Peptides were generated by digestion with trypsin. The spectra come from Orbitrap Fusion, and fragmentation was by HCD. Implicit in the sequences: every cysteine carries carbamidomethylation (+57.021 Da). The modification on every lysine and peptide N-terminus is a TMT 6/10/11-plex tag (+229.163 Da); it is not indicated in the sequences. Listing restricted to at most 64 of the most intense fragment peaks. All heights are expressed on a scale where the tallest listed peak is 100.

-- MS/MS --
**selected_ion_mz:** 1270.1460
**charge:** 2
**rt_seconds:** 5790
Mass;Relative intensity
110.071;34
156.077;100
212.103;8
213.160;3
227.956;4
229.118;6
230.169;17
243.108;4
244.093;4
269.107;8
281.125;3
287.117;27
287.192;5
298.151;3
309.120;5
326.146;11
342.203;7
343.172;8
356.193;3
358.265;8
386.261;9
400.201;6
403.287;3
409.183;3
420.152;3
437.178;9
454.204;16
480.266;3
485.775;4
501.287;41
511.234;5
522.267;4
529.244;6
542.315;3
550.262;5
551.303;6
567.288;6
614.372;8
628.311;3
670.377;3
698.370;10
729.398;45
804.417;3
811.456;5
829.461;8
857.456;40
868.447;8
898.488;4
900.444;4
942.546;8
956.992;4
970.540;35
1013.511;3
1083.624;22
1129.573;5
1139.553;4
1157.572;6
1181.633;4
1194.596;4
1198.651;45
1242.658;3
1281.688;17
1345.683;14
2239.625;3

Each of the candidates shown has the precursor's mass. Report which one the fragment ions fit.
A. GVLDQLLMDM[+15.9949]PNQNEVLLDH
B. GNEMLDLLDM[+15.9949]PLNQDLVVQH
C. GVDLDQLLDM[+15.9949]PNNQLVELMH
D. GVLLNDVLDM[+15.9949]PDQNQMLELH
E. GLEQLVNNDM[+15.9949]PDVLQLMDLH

C. Matching b and y ions: 4 for A, 2 for B, 16 for C, 3 for D and 3 for E.

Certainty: 0.99
Peak identities: y1 156.077, b5 729.398, b9 1198.651, b3 501.287, b6 857.456, b7 970.540, H immonium 110.071, y2 287.117, b8 1083.624, b10-CH4SO 1281.688, whole tag 230.169, int(PNNQ) 454.204, b10 1345.683, int(PNN) 326.146, b2 386.261, a7 942.546, int(PN) 212.103, a6 829.461, a2 358.265, y2-H2O 269.107, b4 614.372, int(LLD) 342.203, int(PNNQL) 567.288, y3 400.201, int(DL) 229.118, y4 529.244, y4-H2O 511.234, b1 287.192, int(NQ) 243.108, y10 1194.596, b9-NH3 1181.633, int(DQ) 244.093, y5 628.311, int(LV) 213.160, int(NQL) 356.193